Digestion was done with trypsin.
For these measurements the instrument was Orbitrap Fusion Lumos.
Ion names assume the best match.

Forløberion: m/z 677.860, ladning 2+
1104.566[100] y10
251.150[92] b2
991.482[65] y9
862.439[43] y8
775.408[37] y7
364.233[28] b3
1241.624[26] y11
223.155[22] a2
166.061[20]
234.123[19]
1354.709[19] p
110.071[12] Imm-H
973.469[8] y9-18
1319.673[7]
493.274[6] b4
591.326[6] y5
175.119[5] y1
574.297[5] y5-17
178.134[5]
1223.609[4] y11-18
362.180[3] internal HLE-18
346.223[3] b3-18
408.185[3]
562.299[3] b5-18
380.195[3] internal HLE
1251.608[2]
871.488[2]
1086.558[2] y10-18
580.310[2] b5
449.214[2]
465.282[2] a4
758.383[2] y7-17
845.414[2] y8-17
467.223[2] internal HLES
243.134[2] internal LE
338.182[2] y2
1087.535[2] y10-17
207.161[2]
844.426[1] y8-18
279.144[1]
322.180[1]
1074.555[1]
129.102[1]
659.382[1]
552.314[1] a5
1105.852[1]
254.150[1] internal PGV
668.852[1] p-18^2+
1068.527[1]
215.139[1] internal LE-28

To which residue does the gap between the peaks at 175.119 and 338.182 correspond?
The gap equals 163.063 and corresponds to tyrosine (Y), which has a residue mass of 163.063.

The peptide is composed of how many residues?
12 amino acid residues.

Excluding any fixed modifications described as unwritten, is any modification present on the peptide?
No reportable modification.

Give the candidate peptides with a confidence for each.
LHLESPSPGVYR
Estimated probability: 99%
Competing matches: none close

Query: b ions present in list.
b2, b3, b4 and b5.